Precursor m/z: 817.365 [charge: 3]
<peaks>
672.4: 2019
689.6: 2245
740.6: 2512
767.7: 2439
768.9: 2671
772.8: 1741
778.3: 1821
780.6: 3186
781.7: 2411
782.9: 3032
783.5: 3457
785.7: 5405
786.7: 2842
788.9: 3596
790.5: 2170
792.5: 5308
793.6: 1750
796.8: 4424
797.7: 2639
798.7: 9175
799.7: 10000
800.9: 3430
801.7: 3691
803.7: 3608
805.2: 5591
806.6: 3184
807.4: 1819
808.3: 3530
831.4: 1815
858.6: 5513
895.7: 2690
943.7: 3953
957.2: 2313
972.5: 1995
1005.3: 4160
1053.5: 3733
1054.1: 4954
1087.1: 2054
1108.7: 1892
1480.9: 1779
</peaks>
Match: DDNPPPSQQQQEDLPADQGGGEK [60%]
What each peak is: 858.6 y9; 672.4 y13++; 1005.3 y19++; 1053.5 y20++; 740.6 b13++; 796.8 b14++

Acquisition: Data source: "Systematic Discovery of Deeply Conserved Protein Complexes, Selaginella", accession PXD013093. The analysed material came from Selaginella moellendorffii. Recorded for this sample: run type: fraction series; material: green tissue; extract: native protein extract, size exclusion chromatography; fraction: SEC fraction 12. Proteins were proteolysed with trypsin. Recorded on Orbitrap Fusion Lumos. Fragments were measured at unit resolution, so match them within 0.5 m/z.